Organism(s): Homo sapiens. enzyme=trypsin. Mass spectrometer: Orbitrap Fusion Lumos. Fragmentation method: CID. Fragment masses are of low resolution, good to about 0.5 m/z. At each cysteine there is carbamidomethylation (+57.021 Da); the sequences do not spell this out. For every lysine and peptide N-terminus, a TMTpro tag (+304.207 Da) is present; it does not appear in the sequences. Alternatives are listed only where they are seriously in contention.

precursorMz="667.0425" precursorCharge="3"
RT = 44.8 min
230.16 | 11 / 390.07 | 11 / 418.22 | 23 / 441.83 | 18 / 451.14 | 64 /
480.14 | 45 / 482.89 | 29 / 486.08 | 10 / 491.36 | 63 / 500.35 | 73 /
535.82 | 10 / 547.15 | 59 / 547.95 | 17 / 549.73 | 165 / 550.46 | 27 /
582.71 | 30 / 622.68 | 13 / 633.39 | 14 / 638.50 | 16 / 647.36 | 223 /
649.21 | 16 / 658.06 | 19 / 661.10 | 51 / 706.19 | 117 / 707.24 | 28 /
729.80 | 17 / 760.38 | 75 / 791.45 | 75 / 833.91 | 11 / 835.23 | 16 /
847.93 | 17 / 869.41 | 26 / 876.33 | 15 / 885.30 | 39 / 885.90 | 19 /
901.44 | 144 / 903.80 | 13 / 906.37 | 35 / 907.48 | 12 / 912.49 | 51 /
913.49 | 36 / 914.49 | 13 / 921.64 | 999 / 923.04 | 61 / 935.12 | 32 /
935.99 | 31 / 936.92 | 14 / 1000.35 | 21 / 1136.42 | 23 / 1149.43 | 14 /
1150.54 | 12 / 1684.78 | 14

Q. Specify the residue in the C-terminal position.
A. R, arginine.

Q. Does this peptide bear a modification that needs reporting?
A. No reportable modification.

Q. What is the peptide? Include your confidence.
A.
- IKNEAEPEFASR, probability 99%

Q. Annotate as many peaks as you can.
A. 647.36 b6^2+ | 706.19 y6 | 760.38 b8^2+ | 791.45 y11^2+ | 547.15 b4^2+ | 661.10 prec-H2O^3+ | 480.14 y4 | 906.37 y8 | 582.71 b5^2+ | 482.89 b3^2+ | 707.24 y6 M+1 | 869.41 b10^2+ | 1149.43 y10 | 1150.54 y10 M+1 | 907.48 y8 M+1

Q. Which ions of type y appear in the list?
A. y4, y6, y8, y10 and y11.